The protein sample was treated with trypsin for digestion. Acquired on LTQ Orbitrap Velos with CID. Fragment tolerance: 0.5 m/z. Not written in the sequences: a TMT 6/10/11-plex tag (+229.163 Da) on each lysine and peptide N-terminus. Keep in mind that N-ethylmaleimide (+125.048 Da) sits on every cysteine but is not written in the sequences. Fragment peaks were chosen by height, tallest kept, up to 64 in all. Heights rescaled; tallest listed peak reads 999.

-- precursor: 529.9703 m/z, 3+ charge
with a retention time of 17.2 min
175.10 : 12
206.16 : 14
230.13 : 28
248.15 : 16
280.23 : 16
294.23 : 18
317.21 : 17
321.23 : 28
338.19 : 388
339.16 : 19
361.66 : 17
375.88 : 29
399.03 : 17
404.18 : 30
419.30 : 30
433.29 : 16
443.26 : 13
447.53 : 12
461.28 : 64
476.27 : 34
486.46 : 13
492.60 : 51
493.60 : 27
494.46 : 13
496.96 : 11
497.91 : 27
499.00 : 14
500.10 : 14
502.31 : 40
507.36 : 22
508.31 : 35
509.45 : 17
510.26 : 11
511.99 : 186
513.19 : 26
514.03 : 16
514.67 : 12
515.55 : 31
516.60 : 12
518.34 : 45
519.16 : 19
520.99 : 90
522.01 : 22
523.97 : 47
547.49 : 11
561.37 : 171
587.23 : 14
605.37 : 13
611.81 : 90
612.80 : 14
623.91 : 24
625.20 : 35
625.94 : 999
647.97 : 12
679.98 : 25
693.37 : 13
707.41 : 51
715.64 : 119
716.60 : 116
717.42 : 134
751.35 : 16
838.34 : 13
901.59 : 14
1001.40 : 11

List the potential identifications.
{"KYSGGVAEYR": "very strong, 99%"}

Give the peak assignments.
338.19: y2; 375.88: b2^2+; 419.30: b3^2+; 476.27: b5^2+; 561.37: b7^2+; 625.94: b8^2+; 707.41: b9^2+; 321.23: y2-17

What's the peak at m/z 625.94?
The ion b8^2+ gives the peak at m/z 625.94; it corresponds to the first 8 residues (KYSGGVAE), charge 2+.

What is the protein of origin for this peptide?
GMP reductase 2 (Gmpr2, Q99L27), residues 277 to 286.

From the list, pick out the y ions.
y2.

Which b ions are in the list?
b2, b3, b5, b7, b8 and b9.